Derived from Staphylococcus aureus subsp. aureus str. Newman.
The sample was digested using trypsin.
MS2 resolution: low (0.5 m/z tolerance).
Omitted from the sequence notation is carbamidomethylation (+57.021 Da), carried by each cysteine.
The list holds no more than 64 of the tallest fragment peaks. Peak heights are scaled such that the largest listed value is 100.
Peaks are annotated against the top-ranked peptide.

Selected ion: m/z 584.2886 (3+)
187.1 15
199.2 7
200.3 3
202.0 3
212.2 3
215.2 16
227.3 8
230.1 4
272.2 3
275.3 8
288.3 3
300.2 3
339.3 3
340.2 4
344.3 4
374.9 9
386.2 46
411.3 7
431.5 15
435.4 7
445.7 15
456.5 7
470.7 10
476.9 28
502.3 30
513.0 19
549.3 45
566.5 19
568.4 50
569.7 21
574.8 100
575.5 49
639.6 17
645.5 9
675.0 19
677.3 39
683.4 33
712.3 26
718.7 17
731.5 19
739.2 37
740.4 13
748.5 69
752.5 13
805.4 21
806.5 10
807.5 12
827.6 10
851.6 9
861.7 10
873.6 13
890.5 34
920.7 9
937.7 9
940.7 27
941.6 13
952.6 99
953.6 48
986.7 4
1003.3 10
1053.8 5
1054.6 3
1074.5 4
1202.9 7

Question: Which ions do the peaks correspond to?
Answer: 386.2 y3 +PNR, 549.3 y4 +Y, 275.3 y4^2+, 677.3 y5 +Q, 339.3 y5^2+, 748.5 y6 +A, 374.9 y6^2+, 861.7 y7 +I, 431.5 y7^2+, 513.0 y8^2+ +Y, 569.7 y9^2+ +N, 215.2 b4^2+, 890.5 b8, 445.7 b8^2+, 1003.3 b9 +I, 502.3 b9^2+, 1074.5 b10 +A, 683.4 b12^2+ +QY, 272.2 y2-NH3, 411.3 b4-H2O

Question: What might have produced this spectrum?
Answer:
- ANDQLANYIAQYPNR | 0.99

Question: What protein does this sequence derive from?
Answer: Amidohydrolase family protein (NWMN_2479, A0A0H3KJ04), residues 93 to 107.